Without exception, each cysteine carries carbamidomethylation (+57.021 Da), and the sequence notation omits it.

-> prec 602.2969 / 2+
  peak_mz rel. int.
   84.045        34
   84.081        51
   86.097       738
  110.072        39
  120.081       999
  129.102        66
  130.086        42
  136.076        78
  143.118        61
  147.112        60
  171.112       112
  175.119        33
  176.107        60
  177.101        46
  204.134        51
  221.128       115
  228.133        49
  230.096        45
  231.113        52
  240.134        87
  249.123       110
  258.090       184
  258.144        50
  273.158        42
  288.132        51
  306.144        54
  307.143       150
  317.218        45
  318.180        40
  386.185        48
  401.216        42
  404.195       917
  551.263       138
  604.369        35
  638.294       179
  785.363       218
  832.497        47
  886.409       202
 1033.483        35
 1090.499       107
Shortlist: {"LGFTFSFPCK": "99%"}
Modifications: only the fixed ones
Formula: C58H82N12O14S
Calculated mass: 1202.5794 Da
Matched intensity: 87%
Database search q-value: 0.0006
Measured neutral mass: 1202.579 Da
Residues the ladder does not order: none
Assignments: 84.08 Imm-K-NH3, 86.10 Imm-L/I, 120.08 Imm-F, 129.10 y1-H2O, 130.09 y1-NH3, 143.12 a2, 147.11 y1, 171.11 b2, 221.13 int(FT-CO), 230.10 int(PC-CO), 231.11 int(FT-H2O), 249.12 int(FT), 258.09 int(PC), 288.13 int(GFT-H2O), 306.14 int(GFT), 307.14 y2, 318.18 b3, 386.19 y3-H2O, 401.22 b4-H2O, 404.20 y3, 551.26 y4, 638.29 y5, 785.36 y6, 886.41 y7, 1033.48 y8, 1090.50 y9

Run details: The origin of the sample is Mus musculus. Experimental condition: genotype: wild type. Enzyme used for proteolysis: trypsin. Spectra were acquired by HCD fragmentation; the instrument was Q Exactive Plus.